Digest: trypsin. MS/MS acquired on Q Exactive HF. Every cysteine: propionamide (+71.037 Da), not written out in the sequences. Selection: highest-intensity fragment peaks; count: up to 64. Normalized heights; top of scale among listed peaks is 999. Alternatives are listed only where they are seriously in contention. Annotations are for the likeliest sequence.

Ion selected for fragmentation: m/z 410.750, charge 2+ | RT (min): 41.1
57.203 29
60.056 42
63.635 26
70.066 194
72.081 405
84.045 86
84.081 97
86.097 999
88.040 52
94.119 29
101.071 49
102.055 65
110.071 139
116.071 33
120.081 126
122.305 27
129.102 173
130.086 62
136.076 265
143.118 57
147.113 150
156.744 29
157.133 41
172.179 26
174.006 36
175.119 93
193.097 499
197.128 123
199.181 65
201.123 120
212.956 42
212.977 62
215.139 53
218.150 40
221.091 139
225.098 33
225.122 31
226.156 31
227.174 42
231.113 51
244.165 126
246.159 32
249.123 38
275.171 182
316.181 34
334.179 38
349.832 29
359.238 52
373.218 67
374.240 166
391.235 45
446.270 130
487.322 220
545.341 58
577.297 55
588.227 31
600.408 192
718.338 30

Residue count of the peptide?
8 residues.

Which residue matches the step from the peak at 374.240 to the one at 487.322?
Observed 113.082, residue mass 113.084, matched to leucine or isoleucine (L/I).

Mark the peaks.
y1 +K (147.11), y2 +A (218.15), y3 +G (275.17), y4 +V (374.24), y5 +L (487.32), y5^2 (244.17), y6 +I (600.41), b2 +GY (221.09), b3 +I (334.18), y1-18 (129.10), y1-17 (130.09), y2-17 (201.12), a2 (193.10), internal IL-28 (199.18), internal IL (227.17), immonium V (72.08), immonium K-17 (84.08), immonium L/I (86.10), immonium Y (136.08)

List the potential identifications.
* GYILVGAK, very high

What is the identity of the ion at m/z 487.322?
The peak at m/z 487.322 comes from y5, that is, the last 5 residues (LVGAK), charge 1+.

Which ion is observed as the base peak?
The peak at m/z 86.097 is the ion immonium L/I, which here means the immonium ion of leucine or isoleucine.